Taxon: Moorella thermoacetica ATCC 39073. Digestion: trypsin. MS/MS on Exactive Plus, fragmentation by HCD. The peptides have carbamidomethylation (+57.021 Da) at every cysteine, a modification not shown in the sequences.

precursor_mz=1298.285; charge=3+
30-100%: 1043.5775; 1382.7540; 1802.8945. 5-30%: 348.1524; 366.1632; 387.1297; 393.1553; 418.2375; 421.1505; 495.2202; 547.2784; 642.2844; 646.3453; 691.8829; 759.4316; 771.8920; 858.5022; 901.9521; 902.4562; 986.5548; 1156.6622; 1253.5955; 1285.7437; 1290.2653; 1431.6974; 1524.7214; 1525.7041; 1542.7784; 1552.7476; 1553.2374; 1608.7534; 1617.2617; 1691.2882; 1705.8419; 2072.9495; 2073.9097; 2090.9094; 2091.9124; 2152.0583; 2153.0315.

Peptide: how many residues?
It has 35 residues.

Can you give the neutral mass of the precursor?
Taking the proton mass 1.00728 off the m/z and then multiplying by 3 gives 3891.833 Da.

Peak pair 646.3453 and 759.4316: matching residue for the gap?
Peak-to-peak difference 113.0863; matches leucine or isoleucine (L/I), residue mass 113.0841.

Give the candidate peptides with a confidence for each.
TYTFFEGGETGVVHTDFTTPYCPELGQVLVETAAR (prob. 0.99)

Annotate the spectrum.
[(348.15, "b3-18"), (366.16, "b3"), (387.13, "int. CPE"), (418.24, "y4"), (421.15, "int. PYC"), (495.22, "b4-18"), (547.28, "y5"), (642.28, "b5-18"), (646.35, "y6"), (691.88, "y13^2"), (759.43, "y7"), (771.89, "y14^2"), (858.50, "y8"), (901.95, "y16^2"), (902.46, "y16^2 M+1"), (986.55, "y9"), (1043.58, "y10"), (1156.66, "y11"), (1382.75, "y13"), (1542.78, "y14"), (1552.75, "y29^2"), (1553.24, "y29^2 M+1"), (1608.75, "y30-17^2"), (1617.26, "y30^2"), (1705.84, "y15"), (1802.89, "y16"), (2090.91, "b19"), (2091.91, "b19 M+1"), (2152.06, "y19")]

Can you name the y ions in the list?
y4, y5, y6, y7, y8, y9, y10, y11, y13, y14, y15, y16, y19, y29 and y30.

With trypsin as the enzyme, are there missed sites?
No, none.